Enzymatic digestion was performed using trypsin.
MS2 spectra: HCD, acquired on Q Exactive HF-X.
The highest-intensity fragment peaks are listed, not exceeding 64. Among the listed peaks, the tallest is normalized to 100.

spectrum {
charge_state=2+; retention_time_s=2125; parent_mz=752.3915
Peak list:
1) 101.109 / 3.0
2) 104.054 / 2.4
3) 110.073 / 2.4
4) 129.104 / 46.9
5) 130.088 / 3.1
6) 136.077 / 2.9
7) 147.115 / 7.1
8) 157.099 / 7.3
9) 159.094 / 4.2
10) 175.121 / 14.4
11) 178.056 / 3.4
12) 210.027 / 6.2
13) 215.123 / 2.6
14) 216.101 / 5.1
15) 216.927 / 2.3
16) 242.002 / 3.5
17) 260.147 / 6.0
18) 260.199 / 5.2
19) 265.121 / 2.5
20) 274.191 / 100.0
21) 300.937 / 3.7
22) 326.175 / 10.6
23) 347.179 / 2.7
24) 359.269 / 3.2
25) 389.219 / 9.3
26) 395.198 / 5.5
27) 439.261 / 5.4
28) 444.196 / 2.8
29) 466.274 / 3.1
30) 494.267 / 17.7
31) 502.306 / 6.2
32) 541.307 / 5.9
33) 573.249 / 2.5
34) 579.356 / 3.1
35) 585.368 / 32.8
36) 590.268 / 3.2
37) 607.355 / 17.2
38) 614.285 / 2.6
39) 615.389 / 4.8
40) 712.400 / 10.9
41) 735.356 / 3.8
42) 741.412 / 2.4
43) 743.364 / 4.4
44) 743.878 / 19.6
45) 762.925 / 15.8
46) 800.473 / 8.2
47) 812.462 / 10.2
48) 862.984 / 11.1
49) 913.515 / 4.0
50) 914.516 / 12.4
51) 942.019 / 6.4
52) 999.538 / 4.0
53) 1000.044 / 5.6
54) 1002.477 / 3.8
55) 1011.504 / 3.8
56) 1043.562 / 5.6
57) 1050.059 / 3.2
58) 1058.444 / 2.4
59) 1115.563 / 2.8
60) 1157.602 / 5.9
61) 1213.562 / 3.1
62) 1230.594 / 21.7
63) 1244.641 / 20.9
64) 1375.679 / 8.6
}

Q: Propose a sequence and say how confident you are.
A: KMSNENGQIIDVR 99%

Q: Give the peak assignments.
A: y1 +R = 175.121, y2 +V = 274.191, y3 +D = 389.219, y4 +I = 502.306, y5 +I = 615.389, y7 +GQ = 800.473, y8 +N = 914.516, y9 +E = 1043.562, y10 +N = 1157.602, y11 +S = 1244.641, y12 +M = 1375.679, b2 +KM = 260.147, b3 +S = 347.179, b5 +NE = 590.268, b9 = 1002.477, b10 +I = 1115.563, b11 +D = 1230.594, b4-NH3 = 444.196, b11-NH3 = 1213.562, a1 = 101.109, parent-NH3++ = 743.878, imm M = 104.054